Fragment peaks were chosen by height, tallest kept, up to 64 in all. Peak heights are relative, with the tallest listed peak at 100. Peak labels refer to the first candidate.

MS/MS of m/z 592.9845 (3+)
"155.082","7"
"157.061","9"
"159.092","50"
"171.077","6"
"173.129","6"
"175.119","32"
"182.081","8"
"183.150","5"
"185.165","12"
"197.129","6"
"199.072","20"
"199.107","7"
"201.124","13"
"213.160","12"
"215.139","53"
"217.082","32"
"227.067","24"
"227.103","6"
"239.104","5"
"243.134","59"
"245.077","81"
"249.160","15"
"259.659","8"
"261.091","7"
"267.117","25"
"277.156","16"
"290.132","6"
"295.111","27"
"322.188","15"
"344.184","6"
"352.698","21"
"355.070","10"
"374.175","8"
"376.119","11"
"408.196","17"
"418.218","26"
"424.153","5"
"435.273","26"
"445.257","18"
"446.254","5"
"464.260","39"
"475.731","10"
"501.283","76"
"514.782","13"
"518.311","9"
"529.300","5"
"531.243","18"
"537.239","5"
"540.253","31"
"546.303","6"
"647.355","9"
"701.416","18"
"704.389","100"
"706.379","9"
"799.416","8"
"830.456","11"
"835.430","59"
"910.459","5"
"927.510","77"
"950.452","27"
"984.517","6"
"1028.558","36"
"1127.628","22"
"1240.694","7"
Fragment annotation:
| m/z | ion |
|---|---|
| 701.416 | y6 |
| 830.456 | y7 |
| 927.510 | y8 |
| 464.260 | y8^2 |
| 1028.558 | y9 |
| 514.782 | y9^2 |
| 1127.628 | y10 |
| 243.134 | b2 |
| 374.175 | b3 |
| 537.239 | b4 |
| 215.139 | a2 |
| 408.196 | internal MYL |
| 424.153 | internal EMY |
First choice: LEMYLVTPEGLRPMK (confidence 99%)
Formula: C80H133N19O22S2; Error: +0.2 ppm; Intensity explained: 27%; Backbone bonds with an ion: 8 of 14; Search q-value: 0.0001; Protein: DNA damage-binding protein 1 (A0A8R2AJ91); Protein's organism: Bombyx mori; Measured neutral mass: 1775.932 Da

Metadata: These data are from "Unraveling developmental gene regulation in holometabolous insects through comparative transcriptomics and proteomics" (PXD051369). The origin of the sample is Bombyx mori. Recorded for this sample: material: whole animal; time: egg, freshly laid (white); stage: egg. The proteins had been digested by trypsin. Spectra were acquired by HCD fragmentation; the instrument was Orbitrap Exploris 480.